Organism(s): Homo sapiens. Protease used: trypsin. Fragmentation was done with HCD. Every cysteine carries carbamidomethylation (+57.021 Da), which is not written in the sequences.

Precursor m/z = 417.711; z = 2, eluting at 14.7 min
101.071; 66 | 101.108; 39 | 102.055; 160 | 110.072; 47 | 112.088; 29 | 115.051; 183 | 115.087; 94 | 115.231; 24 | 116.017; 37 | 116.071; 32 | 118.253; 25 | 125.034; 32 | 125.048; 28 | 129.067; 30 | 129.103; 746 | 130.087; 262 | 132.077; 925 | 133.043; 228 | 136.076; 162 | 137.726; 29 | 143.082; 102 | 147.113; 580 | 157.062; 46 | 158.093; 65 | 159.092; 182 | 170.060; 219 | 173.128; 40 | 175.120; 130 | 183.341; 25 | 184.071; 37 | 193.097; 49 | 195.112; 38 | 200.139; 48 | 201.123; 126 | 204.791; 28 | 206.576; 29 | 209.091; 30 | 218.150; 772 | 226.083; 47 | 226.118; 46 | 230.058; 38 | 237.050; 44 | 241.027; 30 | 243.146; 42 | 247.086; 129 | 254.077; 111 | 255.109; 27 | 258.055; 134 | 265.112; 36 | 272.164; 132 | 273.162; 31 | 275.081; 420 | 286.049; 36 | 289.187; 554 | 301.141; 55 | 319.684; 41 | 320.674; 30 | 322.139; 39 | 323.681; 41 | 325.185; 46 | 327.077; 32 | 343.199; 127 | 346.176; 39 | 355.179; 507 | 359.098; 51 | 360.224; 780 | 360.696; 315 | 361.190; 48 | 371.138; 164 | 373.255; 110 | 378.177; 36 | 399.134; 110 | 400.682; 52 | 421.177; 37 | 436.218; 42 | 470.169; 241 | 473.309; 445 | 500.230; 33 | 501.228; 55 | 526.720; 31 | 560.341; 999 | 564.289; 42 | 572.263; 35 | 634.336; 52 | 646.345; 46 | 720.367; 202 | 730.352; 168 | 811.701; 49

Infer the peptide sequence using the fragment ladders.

The precursor is at m/z 417.711, its charge is 2+, and its neutral mass is 833.407 Da.

y ladder, read from the C-terminal end, beginning with water plus a proton (19.018):
y1 147.113: +128.095 = K
y2 218.150: +71.037 = A
y3 289.187: +71.037 = A
y4 360.224: +71.037 = A
y5 473.309: +113.085 = L/I
y6 560.341: +87.032 = S
y7 720.367: +160.026 = C(+57.02)
MH+ exceeds the last y ion by 114.05, corresponding to N

Calculated mass 833.407 Da; matched peptide NCSIAAAK. The mass differences alone cannot distinguish L from I.

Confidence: 0.99
Matched peaks:
101.108 → imm. K
115.087 → int AA-28
129.103 → y1-18
130.087 → y1-17
133.043 → imm. C(cam)
143.082 → int AA
147.113 → y1
200.139 → y2-18
201.123 → y2-17
218.150 → y2
247.086 → a2
258.055 → b2-17
272.164 → y3-17
275.081 → b2
289.187 → y3
343.199 → y4-17
360.224 → y4
473.309 → y5
560.341 → y6
720.367 → y7